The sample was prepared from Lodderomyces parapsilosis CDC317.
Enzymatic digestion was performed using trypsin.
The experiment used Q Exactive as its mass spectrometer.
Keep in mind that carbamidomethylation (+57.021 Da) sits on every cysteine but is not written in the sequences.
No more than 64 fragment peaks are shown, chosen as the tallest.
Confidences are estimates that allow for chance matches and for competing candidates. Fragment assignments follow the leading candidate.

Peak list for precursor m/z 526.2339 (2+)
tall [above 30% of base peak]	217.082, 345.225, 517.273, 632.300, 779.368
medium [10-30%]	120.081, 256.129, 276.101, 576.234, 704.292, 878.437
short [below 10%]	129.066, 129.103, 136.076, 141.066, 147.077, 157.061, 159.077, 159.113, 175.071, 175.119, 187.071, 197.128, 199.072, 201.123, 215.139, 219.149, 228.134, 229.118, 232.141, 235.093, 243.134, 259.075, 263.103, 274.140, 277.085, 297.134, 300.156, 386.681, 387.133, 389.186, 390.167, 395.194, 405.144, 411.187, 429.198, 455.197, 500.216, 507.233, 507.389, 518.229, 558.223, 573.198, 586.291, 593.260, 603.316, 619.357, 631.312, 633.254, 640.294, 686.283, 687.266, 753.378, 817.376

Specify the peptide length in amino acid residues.
9 residues long.

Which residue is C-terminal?
S (serine).

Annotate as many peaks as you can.
y2 235.093, b2 187.071, b3 300.156, b4 429.198, b5 576.234, b6 704.292, b7 817.376, y2-H2O 217.082, b4-H2O 411.187, b5-H2O 558.223, b6-CH4SO 640.294, b6-H2O 686.283, b6-NH3 687.266, b7-CH4SO 753.378, a2 159.077, int(EM[Oxidation]Q-H2O) 387.133, int(M[Oxidation]QI) 389.186, int(LEM[Oxidation]) 390.167, int(EM[Oxidation]Q) 405.144, int(LEM[Oxidation]Q) 518.229

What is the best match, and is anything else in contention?
ADLEM[Oxidation]QIES
Chance of being right: 0.99

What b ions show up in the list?
b2, b3, b4, b5, b6 and b7.

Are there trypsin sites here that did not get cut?
It has none.

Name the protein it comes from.
Keratin, type I cytoskeletal 14 (KRT14, P02533, Homo sapiens), residues 233 to 241 (shared; other genes: 1).